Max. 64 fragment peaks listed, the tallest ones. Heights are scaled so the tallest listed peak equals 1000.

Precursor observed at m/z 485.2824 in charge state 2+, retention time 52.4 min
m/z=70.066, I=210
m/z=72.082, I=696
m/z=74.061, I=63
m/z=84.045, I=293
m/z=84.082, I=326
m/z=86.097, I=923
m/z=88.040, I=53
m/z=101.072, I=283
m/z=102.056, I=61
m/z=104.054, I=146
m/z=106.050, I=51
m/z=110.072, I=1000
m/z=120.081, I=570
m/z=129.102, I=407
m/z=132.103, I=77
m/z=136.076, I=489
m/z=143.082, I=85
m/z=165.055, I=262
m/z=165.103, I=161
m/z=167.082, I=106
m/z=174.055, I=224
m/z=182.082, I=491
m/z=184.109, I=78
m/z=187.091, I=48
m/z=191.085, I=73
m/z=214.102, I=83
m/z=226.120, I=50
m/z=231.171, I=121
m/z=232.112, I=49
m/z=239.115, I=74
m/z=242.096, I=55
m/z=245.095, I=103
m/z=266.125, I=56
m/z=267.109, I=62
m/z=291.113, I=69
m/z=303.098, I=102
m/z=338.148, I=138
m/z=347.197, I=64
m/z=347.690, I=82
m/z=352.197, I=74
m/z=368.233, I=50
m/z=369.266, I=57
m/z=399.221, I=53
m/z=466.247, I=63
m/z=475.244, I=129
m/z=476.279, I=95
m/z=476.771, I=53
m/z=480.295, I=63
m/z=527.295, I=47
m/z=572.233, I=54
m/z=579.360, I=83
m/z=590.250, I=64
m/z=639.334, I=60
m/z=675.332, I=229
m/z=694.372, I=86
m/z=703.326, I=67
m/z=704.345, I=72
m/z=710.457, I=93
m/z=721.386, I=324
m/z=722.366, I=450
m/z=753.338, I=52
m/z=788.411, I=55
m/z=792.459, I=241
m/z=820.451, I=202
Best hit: QMKLTHVI
Reliability: good, 90%
Mods: none | Formula: C43H76N12O11S | Explained intensity: 50% | Backbone bonds with an ion: 4 of 7 | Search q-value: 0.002 | Protein match: E3 ubiquitin-protein ligase UBR2 (UBR2, Q8IWV8) | Position in protein: 541-548 | Species: Homo sapiens | Observed mass: 968.550 Da | Order taken from the database: Q1-M2, K3-T5
Labelled peaks: Imm-V = 72.082, Imm-T = 74.061, Imm-Q-NH3 = 84.045, Imm-K-NH3 = 84.082, Imm-L/I = 86.097, a1 = 101.072, Imm-M = 104.054, Imm-H = 110.072, y1 = 132.103, y2 = 231.171, a2 = 232.112, internal-TH = 239.115, b2-H2O = 242.096, internal-LTH = 352.197, y3 = 368.233, precursor-H2O²⁺ = 476.279, precursor-NH3²⁺ = 476.771, internal-KLTH = 480.295, y6 = 710.457, b6-H2O = 721.386, b6-NH3 = 722.366, b7-H2O = 820.451

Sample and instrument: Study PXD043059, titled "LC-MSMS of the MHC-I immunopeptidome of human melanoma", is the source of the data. The origin of the sample is Homo sapiens. Sample conditions: extract: MHC class I immunoprecipitated peptides. No protease digestion was performed before the peptides were measured. Measurements were performed with orbitrap as the instrument.